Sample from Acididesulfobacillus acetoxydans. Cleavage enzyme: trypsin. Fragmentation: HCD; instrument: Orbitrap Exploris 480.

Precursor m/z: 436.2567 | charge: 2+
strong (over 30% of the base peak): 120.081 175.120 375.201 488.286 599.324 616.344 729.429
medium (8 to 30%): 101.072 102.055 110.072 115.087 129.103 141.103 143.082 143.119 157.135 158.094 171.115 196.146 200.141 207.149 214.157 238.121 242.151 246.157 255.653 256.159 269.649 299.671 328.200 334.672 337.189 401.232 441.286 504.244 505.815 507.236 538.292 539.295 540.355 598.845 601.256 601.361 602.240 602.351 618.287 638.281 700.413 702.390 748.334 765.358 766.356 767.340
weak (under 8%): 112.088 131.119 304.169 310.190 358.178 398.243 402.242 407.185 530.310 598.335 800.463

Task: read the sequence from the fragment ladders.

The uncharged mass of the precursor at m/z 436.2567 (2+) is 870.499 Da.

y-ion ladder, read starting at the C-terminus, from H2O plus a proton (19.018):
y1 175.120: +156.102 = R
y3 375.201: +200.081 = a mass that would fit A + E, or C + P
y4 488.286: +113.085 = L/I
y5 616.344: +128.058 = Q
y6 729.429: +113.085 = L/I
y7 800.463: +71.034 = A
From the last y ion up to MH+: 71.04 = A

Together the steps give AALQL<gap 200.081>R, with each open stretch written as its mass. L stands for leucine or isoleucine, which have the same mass.

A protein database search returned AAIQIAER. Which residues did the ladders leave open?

- AE: calculated 200.080, observed 200.081
Its calculated mass is 870.492 Da, and the precursor gives 870.499.

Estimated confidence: 99%
Ions assigned: Imm-Q (101.072) | Imm-E (102.055) | Imm-R-NH3 (112.088) | a2 (115.087) | b2 (143.082) | y1-NH3 (158.094) | y1 (175.120) | y5-H2O(2+) (299.671) | y3-NH3 (358.178) | y3 (375.201) | y4 (488.286) | y5-H2O (598.335) | y5-NH3 (599.324) | y5 (616.344) | y6 (729.429) | y7 (800.463)
Likely also present: AKQIVFNEEAR, 3+, precursor 435.57. Ions: b2 (200.141) | y2 (246.157) | b3 (328.200) | b4 (441.286) | y4 (504.244) | b5 (540.355) | y5 (618.287) | y6 (765.358)